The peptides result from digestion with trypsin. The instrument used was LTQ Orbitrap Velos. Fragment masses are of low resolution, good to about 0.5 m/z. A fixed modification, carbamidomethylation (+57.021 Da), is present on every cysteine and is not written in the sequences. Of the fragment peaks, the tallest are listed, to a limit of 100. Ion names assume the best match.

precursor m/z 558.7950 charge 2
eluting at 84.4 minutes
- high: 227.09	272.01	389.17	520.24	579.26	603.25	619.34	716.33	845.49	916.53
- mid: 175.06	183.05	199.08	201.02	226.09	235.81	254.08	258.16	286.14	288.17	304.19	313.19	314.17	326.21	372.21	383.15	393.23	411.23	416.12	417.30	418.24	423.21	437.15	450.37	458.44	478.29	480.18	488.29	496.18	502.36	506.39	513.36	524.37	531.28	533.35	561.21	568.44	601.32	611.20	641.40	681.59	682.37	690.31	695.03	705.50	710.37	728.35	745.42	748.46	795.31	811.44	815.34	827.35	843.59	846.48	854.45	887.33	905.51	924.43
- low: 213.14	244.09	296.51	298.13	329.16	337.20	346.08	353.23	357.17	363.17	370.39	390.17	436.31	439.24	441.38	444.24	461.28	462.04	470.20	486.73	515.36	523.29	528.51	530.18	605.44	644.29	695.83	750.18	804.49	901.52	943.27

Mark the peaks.
175.06 = y1, 288.17 = y2, 389.17 = y3, 520.24 = y4, 619.34 = y5, 748.46 = y6, 845.49 = y7, 423.21 = y7^2, 916.53 = y8, 201.02 = b2, 272.01 = b3, 728.35 = b7, 372.21 = y3-NH3, 601.32 = y5-H2O, 827.35 = y7-H2O, 183.05 = b2-H2O, 254.08 = b3-H2O, 480.18 = b5-H2O, 579.26 = b6-H2O, 710.37 = b7-H2O, 811.44 = b8-H2O, 924.43 = b9-H2O, 244.09 = a3, 390.17 = y3+i, 846.48 = y7+i

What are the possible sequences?
EAAPEVMTIR
Reliability: 99%

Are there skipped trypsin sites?
Missed cleavages: none.

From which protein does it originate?
adenine phosphoribosyltransferase (CGC20_4645, A0A504XSF9), residues 123 to 132 (shared; other genes: 4).